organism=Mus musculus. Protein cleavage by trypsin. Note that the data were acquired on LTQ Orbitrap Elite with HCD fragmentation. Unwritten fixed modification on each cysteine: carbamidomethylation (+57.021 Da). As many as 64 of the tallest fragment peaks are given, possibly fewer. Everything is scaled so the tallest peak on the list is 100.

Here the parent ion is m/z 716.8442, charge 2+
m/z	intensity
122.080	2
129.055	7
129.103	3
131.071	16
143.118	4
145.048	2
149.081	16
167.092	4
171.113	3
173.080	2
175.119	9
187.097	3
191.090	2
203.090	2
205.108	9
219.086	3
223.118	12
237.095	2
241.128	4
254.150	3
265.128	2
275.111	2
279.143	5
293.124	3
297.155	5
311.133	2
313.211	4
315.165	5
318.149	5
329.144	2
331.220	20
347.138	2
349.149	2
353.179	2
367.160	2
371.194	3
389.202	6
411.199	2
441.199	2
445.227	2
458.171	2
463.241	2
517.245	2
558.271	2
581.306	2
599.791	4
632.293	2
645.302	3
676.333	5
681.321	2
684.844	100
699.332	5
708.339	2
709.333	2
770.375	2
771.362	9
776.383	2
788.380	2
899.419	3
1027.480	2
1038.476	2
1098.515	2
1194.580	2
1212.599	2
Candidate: AVM(ox)AQQPNMDRR
Reliability: 99%
Other contenders: none found
Modified residues: oxidation on M3
Molecular formula: C56H97N21O19S2
Theoretical neutral mass: 1431.6711 Da
Precursor error: +1.9 ppm
Bond coverage: 7 of 11
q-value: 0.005
Taxon: Mus musculus
Order taken from the database: A4-Q5, P7-D10
What each peak is: 684.844 parent-CH4SO++, 331.220 y2+, 771.362 y6-NH3+, 175.119 y1+, 318.149 b3+, 313.211 y2-H2O+, 143.118 a2+, 171.113 b2+, 899.419 y7-NH3+, 645.302 b6+, 254.150 b3-CH4SO+, 788.380 y6+, 581.306 b6-CH4SO+, 681.321 y11++, 458.171 internal PNMD, 1098.515 y9-NH3+, 347.138 internal M(ox)AQ, 517.245 b5+, 770.375 y6-H2O+, 558.271 y9++, 1027.480 y8-NH3+